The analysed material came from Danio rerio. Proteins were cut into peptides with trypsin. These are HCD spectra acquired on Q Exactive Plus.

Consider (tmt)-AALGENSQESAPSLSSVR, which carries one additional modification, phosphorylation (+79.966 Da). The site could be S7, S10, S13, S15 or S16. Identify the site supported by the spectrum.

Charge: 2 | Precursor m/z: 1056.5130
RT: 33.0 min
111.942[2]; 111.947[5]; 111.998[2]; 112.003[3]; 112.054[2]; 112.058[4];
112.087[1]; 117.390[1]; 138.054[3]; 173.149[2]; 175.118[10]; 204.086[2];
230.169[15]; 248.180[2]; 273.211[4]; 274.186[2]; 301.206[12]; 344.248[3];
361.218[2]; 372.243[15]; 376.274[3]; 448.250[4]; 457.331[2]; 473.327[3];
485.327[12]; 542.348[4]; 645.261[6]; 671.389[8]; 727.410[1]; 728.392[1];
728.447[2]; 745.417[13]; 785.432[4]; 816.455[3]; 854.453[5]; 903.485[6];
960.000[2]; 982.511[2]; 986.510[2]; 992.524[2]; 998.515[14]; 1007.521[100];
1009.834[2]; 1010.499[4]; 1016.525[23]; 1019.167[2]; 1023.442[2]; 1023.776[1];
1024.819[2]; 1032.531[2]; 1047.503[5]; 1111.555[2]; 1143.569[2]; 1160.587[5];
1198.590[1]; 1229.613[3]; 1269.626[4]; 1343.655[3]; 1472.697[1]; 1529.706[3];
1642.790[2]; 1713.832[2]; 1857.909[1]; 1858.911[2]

y9 at 903.485, y10 at 1032.531 and y11 at 1160.587 can be explained by S7 but not by S10. The evidence from y7 at 745.417, y9 at 903.485 and y11 at 1160.587 fits S7 and not S13. A fit to y7 at 745.417, y9 at 903.485 and y11 at 1160.587 is obtained with S7 and not with S15. The site of modification is S7; the peptide is (tmt)-AALGENS(ph)QESAPSLSSVR.

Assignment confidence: confident, 99%
Fragment annotation: 175.118 [y1]; 274.186 [y2]; 361.218 [y3]; 448.250 [y4]; 745.417 [y7]; 816.455 [y8]; 903.485 [y9]; 1032.531 [y10]; 1160.587 [y11]; 301.206 [b1]; 372.243 [b2]; 485.327 [b3]; 542.348 [b4]; 671.389 [b5]; 785.432 [b6]; 727.410 [y7-H2O]; 728.392 [y7-NH3]; 1143.569 [y11-NH3]; 1229.613 [y12-H3PO4]; 1343.655 [y13-H3PO4]; 1472.697 [y14-H3PO4]; 1529.706 [y15-H3PO4]; 1642.790 [y16-H3PO4]; 1713.832 [y17-H3PO4]; 854.453 [b7-H3PO4]; 982.511 [b8-H3PO4]; 1111.555 [b9-H3PO4]; 1198.590 [b10-H3PO4]; 1269.626 [b11-H3PO4]; 273.211 [a1]; 344.248 [a2]; 457.331 [a3]; 1007.521 [precursor-H3PO4 2+]; 1047.503 [precursor-H2O 2+]; 112.087 [R-NH3 immonium]; 230.169 [tag ion]